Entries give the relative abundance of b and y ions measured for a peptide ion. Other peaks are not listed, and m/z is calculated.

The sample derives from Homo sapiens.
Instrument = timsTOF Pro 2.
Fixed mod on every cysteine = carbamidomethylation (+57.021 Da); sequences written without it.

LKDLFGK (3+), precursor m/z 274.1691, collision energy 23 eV
mz:204.134 int:371 [y2]
mz:351.203 int:990 [y3]
mz:357.213 int:1000 [b3]
mz:464.287 int:536 [y4]
mz:470.297 int:289 [b4]
mz:579.314 int:557 [y5]

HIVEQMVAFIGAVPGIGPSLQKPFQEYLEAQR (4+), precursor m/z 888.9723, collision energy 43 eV
mz:304.164 int:266 [b5 2+]
mz:369.684 int:260 [b6 2+]
mz:374.215 int:202 [y3]
mz:419.218 int:288 [b7 2+]
mz:454.727 int:338 [y7 2+]
mz:454.737 int:379 [b8 2+]
mz:479.261 int:330 [b4]
mz:503.257 int:125 [y4]
mz:528.271 int:205 [b9 2+]
mz:584.813 int:366 [b10 2+]
mz:607.320 int:169 [b5]
mz:613.324 int:402 [b11 2+]
mz:616.341 int:418 [y5]
mz:640.817 int:127 [y10 2+]
mz:648.842 int:302 [b12 2+]
mz:738.360 int:321 [b6]
mz:768.894 int:285 [y12 2+]
mz:779.405 int:127 [y6]
mz:837.429 int:321 [b7]
mz:860.466 int:216 [b17 2+]
mz:868.952 int:144 [y14 2+]
mz:908.447 int:344 [y7]
mz:908.466 int:631 [b8]
mz:917.478 int:188 [y15 2+]
mz:945.989 int:194 [y16 2+]
mz:1002.531 int:199 [y17 2+]
mz:1031.042 int:169 [y18 2+]
mz:1055.534 int:177 [b9]
mz:1079.568 int:1000 [y19 2+]
mz:1129.102 int:227 [y20 2+]
mz:1168.618 int:108 [b10]
mz:1193.132 int:366 [y22 2+]
mz:1225.640 int:66 [b11]
mz:1280.627 int:211 [y10]
mz:1296.677 int:69 [b12]
mz:1395.745 int:219 [b13]
mz:1408.722 int:155 [y11]

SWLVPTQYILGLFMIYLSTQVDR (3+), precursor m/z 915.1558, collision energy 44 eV
mz:274.119 int:646 [b2]
mz:387.203 int:451 [b3]
mz:486.271 int:779 [b4]
mz:618.321 int:593 [y5]
mz:705.353 int:1000 [y6]
mz:818.437 int:327 [y7]
mz:981.500 int:823 [y8]
mz:1094.584 int:398 [y9]
mz:1225.625 int:540 [y10]

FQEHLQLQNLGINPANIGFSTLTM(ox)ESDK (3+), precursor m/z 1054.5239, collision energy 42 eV
mz:349.172 int:375 [y3]
mz:478.214 int:310 [y4]
mz:512.764 int:388 [b8 2+]
mz:569.786 int:326 [b9 2+]
mz:587.768 int:412 [y10 2+]
mz:625.250 int:335 [y5]
mz:626.328 int:351 [b10 2+]
mz:654.838 int:441 [b11 2+]
mz:655.320 int:180 [b5]
mz:672.821 int:580 [y12 2+]
mz:711.380 int:951 [b12 2+]
mz:726.297 int:384 [y6]
mz:768.402 int:755 [b13 2+]
mz:783.378 int:253 [b6]
mz:813.888 int:1000 [y15 2+]
mz:816.928 int:420 [b14 2+]
mz:839.382 int:249 [y7]
mz:852.447 int:416 [b15 2+]
mz:870.909 int:273 [y16 2+]
mz:896.462 int:53 [b7]
mz:909.468 int:343 [b16 2+]
mz:927.451 int:437 [y17 2+]
mz:940.429 int:135 [y8]
mz:955.962 int:257 [y18 2+]
mz:966.010 int:526 [b17 2+]
mz:994.521 int:326 [b18 2+]
mz:1012.504 int:335 [y19 2+]
mz:1024.521 int:151 [b8]
mz:1027.461 int:208 [y9]
mz:1068.055 int:310 [b19 2+]
mz:1069.525 int:318 [y20 2+]
mz:1133.555 int:506 [y21 2+]
mz:1138.564 int:306 [b9]
mz:1174.530 int:371 [y10]
mz:1218.637 int:522 [b22 2+]
mz:1231.551 int:314 [y11]
mz:1251.648 int:298 [b10]
mz:1308.670 int:384 [b11]
mz:1310.668 int:180 [y24 2+]
mz:1344.635 int:102 [y12]
mz:1421.754 int:216 [b12]
mz:1458.678 int:192 [y13]
mz:1535.797 int:233 [b13]
mz:1626.768 int:176 [y15]